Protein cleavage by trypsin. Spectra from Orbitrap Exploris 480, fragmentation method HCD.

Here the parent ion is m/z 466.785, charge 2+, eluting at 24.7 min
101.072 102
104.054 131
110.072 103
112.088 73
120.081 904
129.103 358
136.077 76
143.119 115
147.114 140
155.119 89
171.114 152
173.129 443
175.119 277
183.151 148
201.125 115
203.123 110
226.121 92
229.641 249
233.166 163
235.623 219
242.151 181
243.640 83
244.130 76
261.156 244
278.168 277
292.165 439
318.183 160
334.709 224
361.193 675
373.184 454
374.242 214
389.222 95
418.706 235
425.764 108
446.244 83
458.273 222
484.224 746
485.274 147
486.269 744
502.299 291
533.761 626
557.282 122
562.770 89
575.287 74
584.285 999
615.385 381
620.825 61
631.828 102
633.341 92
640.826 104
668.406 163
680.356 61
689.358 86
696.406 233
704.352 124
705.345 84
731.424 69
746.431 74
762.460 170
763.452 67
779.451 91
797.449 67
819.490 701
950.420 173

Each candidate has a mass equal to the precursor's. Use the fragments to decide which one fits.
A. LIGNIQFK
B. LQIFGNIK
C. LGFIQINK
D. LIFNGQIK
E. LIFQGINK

C. The number of matched b and y ions is 1 for A, 4 for B, 8 for C, 2 for D and 4 for E.

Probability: 99%
Ions assigned:
120.081: imm(F)
615.385: y5
129.103: y1-H2O
502.299: y4
261.156: y2
458.273: p-NH3²⁺
374.242: y3
762.460: y6
318.183: b3
171.114: b2
485.274: y4-NH3
147.114: y1
143.119: a2
101.072: imm(Q)
389.222: internal-FIQ
446.244: internal-GFIQ
244.130: y2-NH3